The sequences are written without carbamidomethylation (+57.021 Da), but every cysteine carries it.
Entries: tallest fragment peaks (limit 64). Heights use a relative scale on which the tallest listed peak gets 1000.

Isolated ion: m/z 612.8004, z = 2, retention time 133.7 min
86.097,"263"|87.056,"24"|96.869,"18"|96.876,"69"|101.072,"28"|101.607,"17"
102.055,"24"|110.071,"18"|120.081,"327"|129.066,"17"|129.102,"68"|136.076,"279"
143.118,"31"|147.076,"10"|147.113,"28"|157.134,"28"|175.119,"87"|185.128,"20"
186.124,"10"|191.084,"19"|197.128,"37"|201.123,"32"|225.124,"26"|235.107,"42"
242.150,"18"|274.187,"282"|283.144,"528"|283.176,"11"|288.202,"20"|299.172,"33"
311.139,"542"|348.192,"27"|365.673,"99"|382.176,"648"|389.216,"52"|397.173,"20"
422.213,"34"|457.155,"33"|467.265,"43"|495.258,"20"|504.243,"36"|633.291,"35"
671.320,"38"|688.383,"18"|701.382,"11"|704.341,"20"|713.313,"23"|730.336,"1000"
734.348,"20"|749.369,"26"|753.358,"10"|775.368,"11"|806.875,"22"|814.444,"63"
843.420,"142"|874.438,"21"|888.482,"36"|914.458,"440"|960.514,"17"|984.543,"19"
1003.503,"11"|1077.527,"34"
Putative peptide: FYALPEDDVR
ID confidence: 99%
Calculated mass: 1223.5823 Da; Error: +3.3 ppm; Explained intensity: 84%; Backbone bonds with an ion: 8 of 9; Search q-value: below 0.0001; Residues whose order the peaks leave open: P5-E6
Assignments:
* 86.10 = imm(L/I)
* 102.06 = imm(E)
* 120.08 = imm(F)
* 136.08 = imm(Y)
* 157.13 = int AL-CO
* 175.12 = y_1
* 185.13 = int AL
* 235.11 = int YA
* 274.19 = y_2
* 283.14 = a_2
* 311.14 = b_2
* 348.19 = int YAL
* 365.67 = y_6^2+
* 382.18 = b_3
* 389.22 = y_3
* 422.21 = y_7^2+
* 457.16 = int PEDD
* 467.27 = a_4
* 495.26 = b_4
* 504.24 = y_4
* 713.31 = y_6-NH3
* 730.34 = y_6
* 843.42 = y_7
* 914.46 = y_8
* 1077.53 = y_9

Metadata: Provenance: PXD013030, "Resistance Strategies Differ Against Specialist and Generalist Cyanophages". Recorded for this sample: organism: Synechococcus; treatment: cyanophage infection. The digesting enzyme was trypsin. Spectra from Q Exactive, fragmentation method HCD.